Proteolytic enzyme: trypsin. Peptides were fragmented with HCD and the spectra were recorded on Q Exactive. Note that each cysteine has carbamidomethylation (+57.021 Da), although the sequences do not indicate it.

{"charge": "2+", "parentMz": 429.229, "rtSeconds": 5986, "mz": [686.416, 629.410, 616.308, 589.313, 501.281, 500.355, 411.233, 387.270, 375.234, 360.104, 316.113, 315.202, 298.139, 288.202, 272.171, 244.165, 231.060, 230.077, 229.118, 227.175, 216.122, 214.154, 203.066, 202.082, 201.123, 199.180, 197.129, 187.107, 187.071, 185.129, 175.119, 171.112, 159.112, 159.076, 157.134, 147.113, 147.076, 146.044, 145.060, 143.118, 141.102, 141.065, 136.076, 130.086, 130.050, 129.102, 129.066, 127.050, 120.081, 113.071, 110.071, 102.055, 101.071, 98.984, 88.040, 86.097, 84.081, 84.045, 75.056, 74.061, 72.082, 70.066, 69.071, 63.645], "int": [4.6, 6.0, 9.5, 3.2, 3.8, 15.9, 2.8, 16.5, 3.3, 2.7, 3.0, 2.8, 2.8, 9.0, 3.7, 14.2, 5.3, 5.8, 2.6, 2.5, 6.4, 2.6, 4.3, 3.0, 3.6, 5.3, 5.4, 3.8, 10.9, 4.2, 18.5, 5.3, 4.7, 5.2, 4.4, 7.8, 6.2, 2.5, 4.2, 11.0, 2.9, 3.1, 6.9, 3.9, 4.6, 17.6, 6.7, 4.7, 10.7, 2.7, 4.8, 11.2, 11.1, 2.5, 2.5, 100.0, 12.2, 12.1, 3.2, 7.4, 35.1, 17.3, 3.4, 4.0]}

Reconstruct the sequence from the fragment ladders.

The precursor is at m/z 429.229, its charge is 2+, and its neutral mass is 856.443 Da.

y series, C-terminal residue first, counted from water plus a proton (19.018):
y1 147.113: +128.095 = K
y2 244.165: +97.052 = P
y3 315.202: +71.037 = A
y4 501.281: +186.079 = W
y5 616.308: +115.027 = D
From: last y ion; to: whole peptide (MH+); difference: 241.14 = a gap that may be L/I + Q (this step gives no order)

Sequence with mass gaps: [gap 241.14]DWAPK.

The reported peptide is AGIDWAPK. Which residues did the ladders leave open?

The gap of 241.14 is AGI, calculated 241.143.
Total: 856.444 Da calculated, 856.443 Da from the precursor.

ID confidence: 0.99
Peak identities: immonium L/I = 86.097, y1-H2O = 129.102, immonium P = 70.066, y2 = 244.165, immonium K-NH3 = 84.081, a2 = 101.071, y5 = 616.308, y1 = 147.113, b2 = 129.066, y1-NH3 = 130.086, y4 = 501.281, y3 = 315.202, a3 = 214.154, immonium D = 88.040